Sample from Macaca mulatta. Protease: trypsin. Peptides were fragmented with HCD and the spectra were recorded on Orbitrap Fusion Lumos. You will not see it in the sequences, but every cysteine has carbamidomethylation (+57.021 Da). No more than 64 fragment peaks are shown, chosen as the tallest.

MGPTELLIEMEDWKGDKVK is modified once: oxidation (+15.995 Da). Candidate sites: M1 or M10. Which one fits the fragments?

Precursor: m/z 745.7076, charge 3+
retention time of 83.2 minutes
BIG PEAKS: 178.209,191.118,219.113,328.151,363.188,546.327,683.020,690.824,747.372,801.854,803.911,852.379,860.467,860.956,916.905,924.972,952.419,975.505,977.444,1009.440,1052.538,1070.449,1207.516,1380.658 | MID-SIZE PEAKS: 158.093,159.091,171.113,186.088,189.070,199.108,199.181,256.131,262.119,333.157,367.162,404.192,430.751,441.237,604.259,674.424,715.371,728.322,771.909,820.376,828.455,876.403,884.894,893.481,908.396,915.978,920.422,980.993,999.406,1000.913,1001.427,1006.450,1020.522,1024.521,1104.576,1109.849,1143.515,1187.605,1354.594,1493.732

The ion evidence from y12^2+ at 747.372, y13^2+ at 803.911 and y14^2+ at 860.467 matches a modified M10 and not a modification on M1. The modification is located at M10, i.e. MGPTELLIEM[Oxidation]EDWKGDKVK.

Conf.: firm
Fragment matches: 159.09: imm. W | 189.07: b2 | 256.13: internal GPT | 328.15: internal PTE | 430.75: y7^2+ | 441.24: internal PTEL | 546.33: y5 | 674.42: y6 | 683.02: y17^3+ | 690.82: y11^2+ | 715.37: y12-64^2+ | 747.37: y12^2+ | 771.91: y13-64^2+ | 803.91: y13^2+ | 828.46: y14-64^2+ | 860.47: y14^2+ | 915.98: y15-18^2+ | 924.97: y15^2+ | 975.51: y16^2+ | 1052.54: y18^2+ | 1104.58: y9 | 1187.61: y10-64 | 1380.66: y11 | 1493.73: y12
Probable second peptide in the scan: AFNAETFTFHADM[Oxidation]CTLSEK, 3+, precursor 746.00. Ions: 219.11: b2 | 333.16: b3 | 363.19: y3 | 404.19: b4 | 1070.45: y9 | 1207.52: y10